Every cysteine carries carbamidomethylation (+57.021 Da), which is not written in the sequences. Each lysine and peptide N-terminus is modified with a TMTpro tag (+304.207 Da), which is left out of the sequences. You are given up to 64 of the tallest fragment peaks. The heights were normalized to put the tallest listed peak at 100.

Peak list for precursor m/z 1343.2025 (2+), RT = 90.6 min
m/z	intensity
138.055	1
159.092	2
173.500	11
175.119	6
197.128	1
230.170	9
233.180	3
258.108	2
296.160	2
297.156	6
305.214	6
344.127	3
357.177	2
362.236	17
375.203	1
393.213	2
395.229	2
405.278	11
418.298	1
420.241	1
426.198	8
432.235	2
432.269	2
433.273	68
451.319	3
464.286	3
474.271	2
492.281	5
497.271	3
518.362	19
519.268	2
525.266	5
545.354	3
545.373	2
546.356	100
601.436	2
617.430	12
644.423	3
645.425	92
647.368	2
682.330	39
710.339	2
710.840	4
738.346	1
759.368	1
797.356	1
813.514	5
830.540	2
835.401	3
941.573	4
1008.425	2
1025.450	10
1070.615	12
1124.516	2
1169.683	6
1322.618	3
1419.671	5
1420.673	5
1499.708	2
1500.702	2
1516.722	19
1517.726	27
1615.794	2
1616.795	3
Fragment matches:
175.12 y1
432.24 y3
519.27 y4
682.33 y5
797.36 y6
1025.45 y8
1124.52 y9
1322.62 y11
1419.67 y12
710.34 y12^2
1516.72 y13
1615.79 y14
362.24 b1
433.27 b2
546.36 b3
645.43 b4
813.51 b6
941.57 b7
1070.62 b8
1169.68 b9
1008.43 y8-17
1499.71 y13-17
405.28 a2
518.36 a3
617.43 a4
197.13 internal VP
258.11 internal QE
296.16 internal PPT
297.16 internal PAQ
344.13 internal PMD
357.18 internal QEV
393.21 internal PPPT
395.23 internal PPTV
426.20 internal PAQE
492.28 internal PPPTV
525.27 internal PAQEV
159.09 immonium W
305.21 intact tag
1420.67 y12 13C
1500.70 y13-17 13C
1517.73 y13 13C
1616.80 y14 13C
Candidate: GAIVPAQEVPPPTVPMDYSWAR
Match confidence: 99%
Other candidates: none close
Modifications: only the fixed ones | Calculated monoisotopic mass: 2684.3957 Da | Mass error: -2.0 ppm | Matched intensity: 89% | Bond coverage: 17 of 21 | Species: Rattus norvegicus

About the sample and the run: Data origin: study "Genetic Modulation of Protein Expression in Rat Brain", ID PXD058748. Sample source (organism): Rattus norvegicus. Experimental condition: material: whole brain. Proteins were proteolysed with trypsin. Setup: Orbitrap Fusion, HCD.